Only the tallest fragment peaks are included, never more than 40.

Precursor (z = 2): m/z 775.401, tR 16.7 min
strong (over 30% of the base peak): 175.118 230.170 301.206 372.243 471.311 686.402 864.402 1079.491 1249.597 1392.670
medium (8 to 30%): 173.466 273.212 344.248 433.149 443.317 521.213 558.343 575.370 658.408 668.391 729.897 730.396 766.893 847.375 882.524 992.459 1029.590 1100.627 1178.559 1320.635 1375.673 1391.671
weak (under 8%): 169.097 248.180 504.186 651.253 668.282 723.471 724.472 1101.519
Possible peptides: {"(tmt)-AAVSQPVFAC(cam)DR": "99%"}
Modifications: a TMT 6/10/11-plex tag on the N-terminus and carbamidomethylation on C10; Explained intensity: 77%; Bond coverage: 9 of 11; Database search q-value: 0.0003; From protein: Cellulase (CTHT_0045500, G0S9D9); Location: 43-54; Protein's organism: Chaetomium thermophilum; Measured neutral mass: 1548.787 Da; Order not fixed by the main ion series: P6-V7, C10-D11
What each peak is: y1+ = 175.118 | y4+ = 521.213 | y5+ = 668.282 | y7+ = 864.402 | y8+ = 992.459 | y9+ = 1079.491 | y10+ = 1178.559 | y11+ = 1249.597 | b1+ = 301.206 | b2+ = 372.243 | b3+ = 471.311 | b4+ = 558.343 | b5+ = 686.402 | b7+ = 882.524 | b8+ = 1029.590 | b9+ = 1100.627 | b11+ = 1375.673 | y3-NH3+ = 433.149 | y4-NH3+ = 504.186 | y5-NH3+ = 651.253 | y7-NH3+ = 847.375 | b5-H2O+ = 668.391 | a1+ = 273.212 | a2+ = 344.248 | a3+ = 443.317 | a5+ = 658.408 | precursor-NH3++ = 766.893 | cleaved tag = 230.170

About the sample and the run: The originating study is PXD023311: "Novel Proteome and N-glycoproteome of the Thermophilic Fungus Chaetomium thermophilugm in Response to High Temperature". organism=Thermochaetoides thermophila. Sample details: strain: CGMCC 3.17990; material: mycelium; medium: CCM medium; time: 3 days growth; temperature: 30, 50 and 55 °C mixed in one TMT set; fraction: 6. Digestion protease: trypsin. Acquisition details: instrument Q Exactive Plus, fragmentation HCD.